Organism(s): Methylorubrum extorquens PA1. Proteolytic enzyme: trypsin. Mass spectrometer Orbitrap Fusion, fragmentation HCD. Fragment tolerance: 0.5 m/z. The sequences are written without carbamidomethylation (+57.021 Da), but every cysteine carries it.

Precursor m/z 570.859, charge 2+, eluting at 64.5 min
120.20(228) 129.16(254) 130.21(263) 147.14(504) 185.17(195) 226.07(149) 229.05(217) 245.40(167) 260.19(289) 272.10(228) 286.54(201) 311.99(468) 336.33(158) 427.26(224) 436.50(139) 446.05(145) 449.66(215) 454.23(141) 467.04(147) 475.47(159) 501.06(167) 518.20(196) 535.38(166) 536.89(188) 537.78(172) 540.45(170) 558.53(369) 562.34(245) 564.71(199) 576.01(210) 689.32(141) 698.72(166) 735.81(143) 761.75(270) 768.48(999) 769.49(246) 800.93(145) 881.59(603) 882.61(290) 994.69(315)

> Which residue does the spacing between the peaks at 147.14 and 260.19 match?
The interval measures 113.05 and matches leucine or isoleucine (L/I), residue mass 113.08.

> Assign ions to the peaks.
* 147.14 = y1
* 260.19 = y2
* 427.26 = b4
* 540.45 = b5
* 768.48 = b7
* 881.59 = b8
* 994.69 = b9
* 130.21 = y1-NH3
* 129.16 = a1 or y1-H2O
* 769.49 = b7 iso1
* 882.61 = b8 iso1

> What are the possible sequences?
RVGNLLDLIK (0.99)

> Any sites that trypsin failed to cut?
1 (after R1).

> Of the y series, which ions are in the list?
y1 and y2.

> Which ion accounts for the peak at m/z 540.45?
m/z 540.45, ion b5, the first 5 residues (RVGNL), charge 1+.

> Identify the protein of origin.
ABC transporter, ATPase putative sulfate/thiosulfate transporter (cysA, A0A1P8QKU1), residues 120 to 129; number of other genes with the same peptide: 1.